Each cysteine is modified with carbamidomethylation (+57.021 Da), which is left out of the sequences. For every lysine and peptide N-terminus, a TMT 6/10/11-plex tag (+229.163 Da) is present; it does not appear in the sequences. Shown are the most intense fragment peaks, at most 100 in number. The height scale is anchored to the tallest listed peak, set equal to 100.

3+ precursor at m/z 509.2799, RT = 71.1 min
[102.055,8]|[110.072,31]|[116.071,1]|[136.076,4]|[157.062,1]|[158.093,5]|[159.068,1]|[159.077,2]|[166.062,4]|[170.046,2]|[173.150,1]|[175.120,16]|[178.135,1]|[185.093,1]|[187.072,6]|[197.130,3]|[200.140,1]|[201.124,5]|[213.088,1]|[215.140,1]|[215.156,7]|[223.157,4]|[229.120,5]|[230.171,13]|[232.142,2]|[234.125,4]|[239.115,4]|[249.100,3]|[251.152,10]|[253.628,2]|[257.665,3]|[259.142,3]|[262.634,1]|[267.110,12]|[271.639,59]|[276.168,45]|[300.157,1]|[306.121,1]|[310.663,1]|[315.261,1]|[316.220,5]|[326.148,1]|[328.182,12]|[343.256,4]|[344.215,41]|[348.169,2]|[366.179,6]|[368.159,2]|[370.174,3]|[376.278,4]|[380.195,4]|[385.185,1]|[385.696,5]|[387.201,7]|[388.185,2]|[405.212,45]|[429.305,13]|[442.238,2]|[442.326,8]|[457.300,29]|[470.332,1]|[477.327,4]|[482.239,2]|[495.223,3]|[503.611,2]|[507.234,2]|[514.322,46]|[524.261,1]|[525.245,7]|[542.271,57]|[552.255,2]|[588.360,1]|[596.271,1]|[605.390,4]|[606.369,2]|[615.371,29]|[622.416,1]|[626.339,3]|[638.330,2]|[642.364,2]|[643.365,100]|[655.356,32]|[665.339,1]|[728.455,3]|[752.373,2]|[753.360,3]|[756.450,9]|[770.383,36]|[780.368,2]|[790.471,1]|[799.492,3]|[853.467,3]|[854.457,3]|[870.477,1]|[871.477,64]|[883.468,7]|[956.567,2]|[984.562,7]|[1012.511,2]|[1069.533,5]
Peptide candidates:
#1 NIGEIDLHETR	99%
Modifications: only the fixed ones; Formula: C62[13C]4H109N18[15N]O22; Monoisotopic mass: 1524.8099 Da; Matched intensity: 89%; Species: Desulfitobacterium hafniense; Measured neutral mass: 1524.818 Da; Residues the ladder does not order: none
Peak labels: 175.12 (y1), 276.17 (y2), 405.21 (y3), 542.27 (y4), 271.64 (y4++), 655.36 (y5), 328.18 (y5++), 770.38 (y6), 385.70 (y6++), 883.47 (y7), 442.24 (y7++), 1012.51 (y8), 1069.53 (y9), 344.22 (b1), 457.30 (b2), 514.32 (b3), 643.37 (b4), 756.45 (b5), 871.48 (b6), 984.56 (b7), 158.09 (y1-NH3), 259.14 (y2-NH3), 387.20 (y3-H2O), 388.19 (y3-NH3), 524.26 (y4-H2O), 525.25 (y4-NH3), 262.63 (y4-H2O++), 638.33 (y5-NH3), 752.37 (y6-H2O), 753.36 (y6-NH3), 626.34 (b4-NH3), 853.47 (b6-H2O), 854.46 (b6-NH3), 316.22 (a1), 429.31 (a2), 615.37 (a4), 728.46 (a5), 956.57 (a7), 159.08 (GE-CO internal), 187.07 (GE internal), 201.12 (ID-CO internal), 223.16 (LH-CO internal), 229.12 (ID internal), 239.12 (HE-CO internal), 249.10 (HE-H2O internal), 251.15 (LH internal), 267.11 (HE internal), 300.16 (IGE internal), 366.18 (DLH internal), 368.16 (HET internal), 380.20 (LHE internal), 495.22 (DLHE internal), 102.06 (E immonium), 110.07 (H immonium), 230.17 (tag ion)

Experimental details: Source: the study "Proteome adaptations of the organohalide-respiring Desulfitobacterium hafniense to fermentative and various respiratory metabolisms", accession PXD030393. Organism: Desulfitobacterium hafniense DCB-2. Sample conditions: strain: DCB-2; material: cells; extract: OFF-Gel peptide fraction; fraction: 02. Proteins were digested with trypsin. The spectra come from Orbitrap Fusion Lumos, and fragmentation was by HCD.